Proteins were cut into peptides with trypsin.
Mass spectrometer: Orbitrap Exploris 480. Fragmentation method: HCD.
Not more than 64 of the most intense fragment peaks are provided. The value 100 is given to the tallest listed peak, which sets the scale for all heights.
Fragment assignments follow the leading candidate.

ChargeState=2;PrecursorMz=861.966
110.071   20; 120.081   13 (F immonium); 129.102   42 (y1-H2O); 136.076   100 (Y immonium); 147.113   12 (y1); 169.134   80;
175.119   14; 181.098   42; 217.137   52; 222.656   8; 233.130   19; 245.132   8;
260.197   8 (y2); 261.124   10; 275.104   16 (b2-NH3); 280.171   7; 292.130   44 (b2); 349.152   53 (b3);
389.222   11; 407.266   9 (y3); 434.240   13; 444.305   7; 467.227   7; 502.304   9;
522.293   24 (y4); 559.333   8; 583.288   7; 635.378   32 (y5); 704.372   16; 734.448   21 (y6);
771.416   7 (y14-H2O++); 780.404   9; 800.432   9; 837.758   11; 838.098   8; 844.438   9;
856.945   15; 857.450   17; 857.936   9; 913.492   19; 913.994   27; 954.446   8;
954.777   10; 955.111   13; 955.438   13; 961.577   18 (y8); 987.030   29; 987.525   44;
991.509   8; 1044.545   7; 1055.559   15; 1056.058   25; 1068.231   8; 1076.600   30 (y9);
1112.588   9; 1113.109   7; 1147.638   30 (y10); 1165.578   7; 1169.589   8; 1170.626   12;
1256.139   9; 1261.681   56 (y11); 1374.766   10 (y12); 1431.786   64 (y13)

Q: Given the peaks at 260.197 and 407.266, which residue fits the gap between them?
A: A gap of 147.069 fits phenylalanine (F), residue mass 147.068.

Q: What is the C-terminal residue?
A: Lysine, symbol K.

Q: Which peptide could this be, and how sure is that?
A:
  YQGLNADNLVIDFIK (confidence 99%)